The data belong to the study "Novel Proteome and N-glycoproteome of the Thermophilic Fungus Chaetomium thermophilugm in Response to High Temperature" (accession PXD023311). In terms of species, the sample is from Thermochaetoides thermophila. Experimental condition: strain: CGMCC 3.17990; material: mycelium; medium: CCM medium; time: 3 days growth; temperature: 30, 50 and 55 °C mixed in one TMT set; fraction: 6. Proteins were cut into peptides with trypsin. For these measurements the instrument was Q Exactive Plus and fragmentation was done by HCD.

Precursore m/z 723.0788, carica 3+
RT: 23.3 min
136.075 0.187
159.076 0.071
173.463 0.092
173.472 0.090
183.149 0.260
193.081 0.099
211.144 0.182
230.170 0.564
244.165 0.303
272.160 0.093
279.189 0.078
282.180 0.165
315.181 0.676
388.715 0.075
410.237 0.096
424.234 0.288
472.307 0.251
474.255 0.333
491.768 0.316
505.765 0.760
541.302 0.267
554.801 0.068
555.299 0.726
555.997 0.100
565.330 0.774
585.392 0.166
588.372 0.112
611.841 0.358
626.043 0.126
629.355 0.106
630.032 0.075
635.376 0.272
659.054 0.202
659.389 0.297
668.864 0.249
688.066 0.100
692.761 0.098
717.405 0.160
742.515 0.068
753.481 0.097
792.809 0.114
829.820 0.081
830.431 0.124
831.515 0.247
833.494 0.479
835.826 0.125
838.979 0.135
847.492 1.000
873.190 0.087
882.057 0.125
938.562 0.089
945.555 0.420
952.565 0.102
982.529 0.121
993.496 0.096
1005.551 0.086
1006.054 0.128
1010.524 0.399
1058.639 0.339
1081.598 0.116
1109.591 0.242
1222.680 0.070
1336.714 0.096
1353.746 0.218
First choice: [TMT6plex]-RQDFAYVLNK[TMT6plex]PIASS - 99%
Molecular formula: C93[13C]8H161N23[15N]2O27
Precursor error: -2.6 ppm
Share of listed intensity explained: 64%
Cleavages seen: 10 of 14
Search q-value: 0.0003
Taxon: Chaetomium thermophilum
Observed mass: 2166.215 Da
Assigned peaks: 847.49 [b10 2+], 505.77 [b6 2+], 555.30 [b7 2+], 315.18 [b3 2+], 230.17 [intact tag], 945.56 [y7], 1010.52 [b6], 611.84 [b8 2+], 1058.64 [y8], 474.26 [y5], 424.23 [b5 2+], 183.15 [int(PI-CO)], 472.31 [int(NK[TMT6plex])], 668.86 [b9 2+], 831.52 [y6], 1109.59 [b7], 136.08 [imm. Y], 211.14 [int(PI)], 585.39 [int(LNK[TMT6plex])], 282.18 [int(PIA)], 717.41 [prec-NH3 3+], 838.98 [b10-NH3 2+], 830.43 [b5-NH3], 982.53 [a6], 1081.60 [a7], 629.36 [b3], 952.57 [b12 2+], 193.08 [y2], 993.50 [b6-NH3], 1336.71 [b9], 272.16 [int(IAS)], 388.72 [b4 2+], 159.08 [int(AS)], 1222.68 [b8]